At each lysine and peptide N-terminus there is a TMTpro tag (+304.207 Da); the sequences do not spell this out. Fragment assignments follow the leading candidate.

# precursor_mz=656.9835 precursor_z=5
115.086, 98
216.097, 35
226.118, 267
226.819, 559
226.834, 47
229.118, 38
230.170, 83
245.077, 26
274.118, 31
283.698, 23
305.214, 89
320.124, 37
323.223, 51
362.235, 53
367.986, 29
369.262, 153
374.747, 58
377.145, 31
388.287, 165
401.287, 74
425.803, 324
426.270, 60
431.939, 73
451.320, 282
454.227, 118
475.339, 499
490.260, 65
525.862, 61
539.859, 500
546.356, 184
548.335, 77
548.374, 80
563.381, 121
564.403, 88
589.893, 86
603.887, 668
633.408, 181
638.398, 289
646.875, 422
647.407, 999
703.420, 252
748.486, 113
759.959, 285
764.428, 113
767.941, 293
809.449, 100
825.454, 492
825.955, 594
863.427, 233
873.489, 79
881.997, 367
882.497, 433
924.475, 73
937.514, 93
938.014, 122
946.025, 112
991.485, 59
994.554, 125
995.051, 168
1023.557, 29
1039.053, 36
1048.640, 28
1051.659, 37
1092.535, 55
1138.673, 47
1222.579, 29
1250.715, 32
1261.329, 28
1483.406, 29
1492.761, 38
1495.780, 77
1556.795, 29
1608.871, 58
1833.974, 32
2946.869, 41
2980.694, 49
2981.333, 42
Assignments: b6++ at 647.41, b5++ at 603.89, y11++ M+1 at 825.96, b4++ at 539.86, b3++ at 475.34, y11++ at 825.45, y12++ M+1 at 882.50, y8++ at 646.88, y12++ at 882.00, b2++ at 425.80, y10++ at 767.94, b6-H2O++ at 638.40, b8++ at 759.96, y1 at 451.32, internal PQ at 226.12, y9++ at 703.42, y14++ M+1 at 995.05, b1++ at 369.26, y14++ at 994.55, y13-NH3++ M+1 at 938.01, internal PQLD at 454.23, y13++ at 946.03, y13-NH3++ at 937.51, cleaved tag at 305.21, y2 at 564.40, y12-NH3++ at 873.49, internal VE at 229.12, internal QS at 216.10, internal DE at 245.08
Likeliest peptide: KIVEQSPQLDELNSLREEIK
Chance of being right: 0.99
Elemental formula: C126[13C]21H249N31[15N]6O45
Theoretical neutral mass: 3279.8860 Da
Precursor error: -1.5 ppm
Share of listed intensity explained: 69%
Bonds covered: 14 of 19
Species: Bdellovibrio bacteriovorus
Neutral mass: 3279.881 Da

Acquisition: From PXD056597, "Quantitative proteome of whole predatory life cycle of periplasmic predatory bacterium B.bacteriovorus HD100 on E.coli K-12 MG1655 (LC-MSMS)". Species of origin: Bdellovibrio bacteriovorus HD100. Recorded for this sample: strain: HD100 and K-12 MG1655; material: cell pellet; genotype: wild type; medium: Ca/HEPES buffer. The digestion used trypsin. The mass spectrometer was Orbitrap Fusion Lumos.